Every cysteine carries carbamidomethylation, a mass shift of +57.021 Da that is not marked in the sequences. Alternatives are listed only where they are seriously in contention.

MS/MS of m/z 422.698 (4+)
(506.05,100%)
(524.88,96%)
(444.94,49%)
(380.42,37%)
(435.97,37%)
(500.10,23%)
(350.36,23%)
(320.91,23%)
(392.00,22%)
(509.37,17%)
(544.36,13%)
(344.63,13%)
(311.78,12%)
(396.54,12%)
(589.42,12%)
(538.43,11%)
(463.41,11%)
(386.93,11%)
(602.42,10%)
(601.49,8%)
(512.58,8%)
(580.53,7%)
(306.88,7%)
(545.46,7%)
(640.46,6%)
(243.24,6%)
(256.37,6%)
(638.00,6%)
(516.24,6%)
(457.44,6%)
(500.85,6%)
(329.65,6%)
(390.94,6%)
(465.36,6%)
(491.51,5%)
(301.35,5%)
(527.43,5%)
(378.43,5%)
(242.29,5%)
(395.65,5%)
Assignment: GDKLPECEAVCGKPK (confident, 99%)
Chemical formula: C70H118N20O24S2
Calculated monoisotopic mass: 1686.8069 Da
Share of listed intensity explained: 60%
Specificity: one end was not made by the enzyme
Peak annotations: [(301.35, "b3"), (320.91, "b6++"), (350.36, "y9+++"), (380.42, "y7++"), (444.94, "y8++"), (463.41, "y12+++"), (465.36, "b8++"), (500.85, "b9++"), (506.05, "y13+++"), (524.88, "y9++"), (544.36, "y14+++"), (589.42, "y5 or y10++"), (638.00, "y11++"), (640.46, "b6")]

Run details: The sample originates from Homo sapiens. Conditions of this sample: material: cerebrospinal fluid; clinical group: pneumococcal meningitis; time: hospital admission, before antibiotics. Protease: trypsin. For these measurements the instrument was LTQ Orbitrap and fragmentation was done by CID. Fragment tolerance: 0.5 m/z.